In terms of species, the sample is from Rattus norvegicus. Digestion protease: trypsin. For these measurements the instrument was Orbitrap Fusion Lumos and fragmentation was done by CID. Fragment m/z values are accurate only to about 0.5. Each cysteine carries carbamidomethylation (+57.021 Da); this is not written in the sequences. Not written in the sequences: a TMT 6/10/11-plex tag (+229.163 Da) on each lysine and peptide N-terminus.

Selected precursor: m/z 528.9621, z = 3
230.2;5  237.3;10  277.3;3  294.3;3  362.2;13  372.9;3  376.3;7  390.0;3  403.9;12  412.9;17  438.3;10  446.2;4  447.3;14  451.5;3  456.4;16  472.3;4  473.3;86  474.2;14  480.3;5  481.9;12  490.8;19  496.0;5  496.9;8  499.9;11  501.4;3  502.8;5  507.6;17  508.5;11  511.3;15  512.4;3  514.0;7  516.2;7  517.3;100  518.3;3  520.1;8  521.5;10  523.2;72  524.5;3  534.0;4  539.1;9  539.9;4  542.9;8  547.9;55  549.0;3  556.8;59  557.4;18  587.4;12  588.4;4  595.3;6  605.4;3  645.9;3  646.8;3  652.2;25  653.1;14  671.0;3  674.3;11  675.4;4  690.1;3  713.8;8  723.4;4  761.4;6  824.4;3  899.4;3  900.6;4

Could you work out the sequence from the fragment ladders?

The precursor, m/z 528.9621 with charge state 3+, has neutral mass 1583.864 Da.

y ladder, starting at 19.018 for water plus a proton, read from the C-terminus:
y1 376.3: +357.3 = K(+229.16)
y2 473.3: +97.0 = P
y3 587.4: +114.1 = N
y4 674.3: +86.9 = S
y5 761.4: +87.1 = S
Delta mass, final y ion to intact peptide (MH+): 823.5 = residues not identified by this step

Stepping through the b ions from the N-terminus, beginning from a proton (1.007):
b2 480.3: +479.3 = a mass that would fit H + L/I, or S + Y, after taking off the terminal +229.16
b3 595.3: +115.0 = D
b4 723.4: +128.1 = Q
b5 824.4: +101.0 = T

Putting the steps together: [gap 479.3]DQTSSNPK. This is not a full sequence.

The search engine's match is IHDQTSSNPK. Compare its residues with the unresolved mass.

The gap of 479.3 is [+229.1629]-IH, calculated 479.306.
Calculated mass 1583.867 Da; observed 1583.864 Da.

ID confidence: confident, 99%
Annotated peaks: 473.3: y2, 523.2: precursor-H2O 3+, 556.8: b8 2+, 547.9: b8-H2O 2+, 490.8: b7-H2O 2+, 412.9: b5 2+, 456.4: b6 2+, 474.2: y2 M+1, 447.3: b6-H2O 2+, 362.2: b4 2+, 587.4: y3, 403.9: b5-H2O 2+, 674.3: y4, 499.9: b7 2+, 237.3: y2 2+, 376.3: y1, 761.4: y5, 595.3: b3, 480.3: b2, 496.0: y7 2+, 723.4: b4, 675.4: y4 M+1, 588.4: y3 M+1, 605.4: b9 2+, 824.4: b5